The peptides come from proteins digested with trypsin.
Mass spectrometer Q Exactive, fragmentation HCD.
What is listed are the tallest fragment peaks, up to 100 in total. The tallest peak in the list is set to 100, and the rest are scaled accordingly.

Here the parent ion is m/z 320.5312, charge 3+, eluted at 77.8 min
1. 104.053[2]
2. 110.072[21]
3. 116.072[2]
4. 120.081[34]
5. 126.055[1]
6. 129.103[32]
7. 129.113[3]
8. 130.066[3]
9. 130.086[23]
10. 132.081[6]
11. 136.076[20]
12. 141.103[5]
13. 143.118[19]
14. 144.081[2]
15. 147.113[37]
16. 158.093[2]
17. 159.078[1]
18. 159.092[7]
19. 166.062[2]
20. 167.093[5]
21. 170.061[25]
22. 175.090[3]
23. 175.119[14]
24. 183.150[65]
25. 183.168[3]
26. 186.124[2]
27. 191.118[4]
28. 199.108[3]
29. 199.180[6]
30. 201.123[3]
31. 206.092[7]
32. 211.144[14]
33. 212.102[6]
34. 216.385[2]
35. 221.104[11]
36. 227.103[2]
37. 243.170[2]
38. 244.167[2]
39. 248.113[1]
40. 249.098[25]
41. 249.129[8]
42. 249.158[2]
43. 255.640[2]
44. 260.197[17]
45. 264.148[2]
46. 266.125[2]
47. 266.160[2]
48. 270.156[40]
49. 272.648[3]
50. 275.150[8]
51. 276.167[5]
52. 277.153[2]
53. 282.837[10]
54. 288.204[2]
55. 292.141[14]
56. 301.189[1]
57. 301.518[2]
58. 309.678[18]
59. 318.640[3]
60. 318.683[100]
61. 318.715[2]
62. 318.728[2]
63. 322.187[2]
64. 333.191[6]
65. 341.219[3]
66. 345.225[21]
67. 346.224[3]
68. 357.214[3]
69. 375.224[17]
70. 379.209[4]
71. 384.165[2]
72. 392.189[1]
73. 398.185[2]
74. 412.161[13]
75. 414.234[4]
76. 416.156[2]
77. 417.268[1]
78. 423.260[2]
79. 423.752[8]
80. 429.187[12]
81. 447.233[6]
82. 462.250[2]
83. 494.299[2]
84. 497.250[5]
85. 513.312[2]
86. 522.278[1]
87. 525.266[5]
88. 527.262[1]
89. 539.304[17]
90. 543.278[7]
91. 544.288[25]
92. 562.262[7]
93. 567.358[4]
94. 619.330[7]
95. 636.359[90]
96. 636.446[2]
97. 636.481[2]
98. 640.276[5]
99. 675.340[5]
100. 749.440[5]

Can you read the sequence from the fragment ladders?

The precursor ion (m/z 320.5312, charge 3+) has a neutral mass of 958.572 Da.

y ladder, starting at 19.018 for water plus a proton, read from the C-terminus:
y1 175.119: +156.101 = R
y2 288.204: +113.085 = L/I
y3 345.225: +57.021 = G
y4 539.304: +194.079 = H(+57.02)
y5 636.359: +97.055 = P
y6 749.440: +113.081 = L/I
From the last y ion up to MH+: 210.14 = a gap that fits L/I + P (order open)

Together the steps give (210.14 Da)LPH(+57.02)GLR, with each open stretch written as its mass. Each L may be isoleucine.

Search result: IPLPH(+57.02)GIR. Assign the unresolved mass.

210.14 = IP (calculated 210.137)
Peptide mass: 958.571 Da (calculated).

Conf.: fairly high
Ion assignments:
110.072 imm(H)
129.113 imm(R)
158.093 y1-NH3
175.119 y1
183.150 a2
211.144 b2
264.148 internal-PH(+57.02)-CO
270.156 y4++
282.837 y7+++
288.204 y2
292.141 internal-PH(+57.02)
318.683 y5++
345.225 y3
375.224 y6++
423.752 y7++
462.250 internal-LPH(+57.02)G
522.278 y4-NH3
539.304 y4
619.330 y5-NH3
636.359 y5
749.440 y6